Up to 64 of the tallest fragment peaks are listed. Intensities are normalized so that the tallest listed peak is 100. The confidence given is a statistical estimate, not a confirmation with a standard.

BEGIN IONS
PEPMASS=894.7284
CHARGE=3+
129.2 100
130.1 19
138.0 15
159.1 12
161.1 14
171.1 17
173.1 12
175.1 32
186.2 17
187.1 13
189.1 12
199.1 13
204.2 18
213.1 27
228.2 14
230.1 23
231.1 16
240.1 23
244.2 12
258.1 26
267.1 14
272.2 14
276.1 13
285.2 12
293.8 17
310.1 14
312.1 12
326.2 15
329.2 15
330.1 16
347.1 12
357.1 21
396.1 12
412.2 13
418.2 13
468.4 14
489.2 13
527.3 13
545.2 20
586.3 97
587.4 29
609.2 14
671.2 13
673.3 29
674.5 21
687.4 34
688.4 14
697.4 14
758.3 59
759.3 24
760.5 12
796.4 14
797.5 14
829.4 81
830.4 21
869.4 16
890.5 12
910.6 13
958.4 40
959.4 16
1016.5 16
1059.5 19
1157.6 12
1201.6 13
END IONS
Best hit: TSSVVEEHFQGSAS[+79.9663]PTEAATPAAGDR (confidence 0.80); TSSVVEEHFQGS[+79.9663]ASPTEAATPAAGDR (confidence 0.15)
Source protein: Zinc finger ZZ-type and EF-hand domain-containing protein 1 (Zzef1, Q5SSH7) | Organism: Mus musculus | Measured neutral mass: 2681.163 Da
Assignments (best match):
161.1,a2
171.1,b2-H2O
175.1,y1
189.1,b2
258.1,b3-H2O
276.1,b3
293.8,y6(2+)
330.1,y3-NH3
347.1,y3
357.1,b4-H2O
418.2,y4
489.2,y5
586.3,y6
587.4,y6+i
687.4,y7
688.4,y7+i
758.3,y8
759.3,y8+i
829.4,y9
830.4,y9+i
869.4,b8
958.4,y10
959.4,y10+i
1016.5,b9
1059.5,y11
1201.6,b11

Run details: The sample under study is from Mus musculus. Analysis was carried out on Orbitrap Fusion Lumos. Fragments were measured at unit resolution, so match them within 0.5 m/z.